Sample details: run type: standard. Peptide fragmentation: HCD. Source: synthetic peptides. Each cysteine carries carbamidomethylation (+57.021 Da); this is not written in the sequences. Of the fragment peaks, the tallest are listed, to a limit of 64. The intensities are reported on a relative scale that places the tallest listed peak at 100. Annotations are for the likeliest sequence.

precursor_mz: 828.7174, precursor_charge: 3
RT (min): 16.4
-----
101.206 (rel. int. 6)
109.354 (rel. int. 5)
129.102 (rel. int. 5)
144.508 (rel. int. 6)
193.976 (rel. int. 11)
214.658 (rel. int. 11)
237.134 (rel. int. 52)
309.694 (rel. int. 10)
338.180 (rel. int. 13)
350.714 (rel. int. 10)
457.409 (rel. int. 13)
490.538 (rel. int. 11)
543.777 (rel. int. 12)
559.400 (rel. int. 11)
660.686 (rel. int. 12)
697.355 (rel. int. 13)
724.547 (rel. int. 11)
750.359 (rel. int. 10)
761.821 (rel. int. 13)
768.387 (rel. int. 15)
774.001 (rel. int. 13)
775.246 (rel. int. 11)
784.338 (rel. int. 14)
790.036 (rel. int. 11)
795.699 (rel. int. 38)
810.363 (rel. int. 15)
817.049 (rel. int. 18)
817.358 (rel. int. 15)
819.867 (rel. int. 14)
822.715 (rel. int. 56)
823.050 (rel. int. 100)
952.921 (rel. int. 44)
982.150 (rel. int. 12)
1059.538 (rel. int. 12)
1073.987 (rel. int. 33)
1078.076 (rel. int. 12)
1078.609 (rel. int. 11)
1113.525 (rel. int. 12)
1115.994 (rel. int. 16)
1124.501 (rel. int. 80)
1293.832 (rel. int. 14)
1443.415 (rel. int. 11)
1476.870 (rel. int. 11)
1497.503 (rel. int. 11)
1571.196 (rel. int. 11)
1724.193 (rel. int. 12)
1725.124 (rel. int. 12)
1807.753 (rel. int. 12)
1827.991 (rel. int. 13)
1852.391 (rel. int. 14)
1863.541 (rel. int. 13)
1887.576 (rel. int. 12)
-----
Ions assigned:
823.050	prec-17^3
1124.501	y20^2
822.715	prec-18^3
237.134	b2
952.921	y16^2
795.699	y21^3
1073.987	y19^2
1115.994	y20-17^2
768.387	y7
697.355	y6
338.180	b3
1113.525	y10
1807.753	y15
129.102	y1-18
Best candidate: VHTGGKPYQCNECGKAFSQTSK, probability 90%
Modified residues: only the fixed ones
Elemental formula: C104H162N32O35S2
Theoretical neutral mass: 2483.1322 Da
Bonds covered: 8 of 21
Observed mass: 2483.130 Da
Residues the ladder does not order: G4-K6, Y8-E12, C13-K15, F17-K22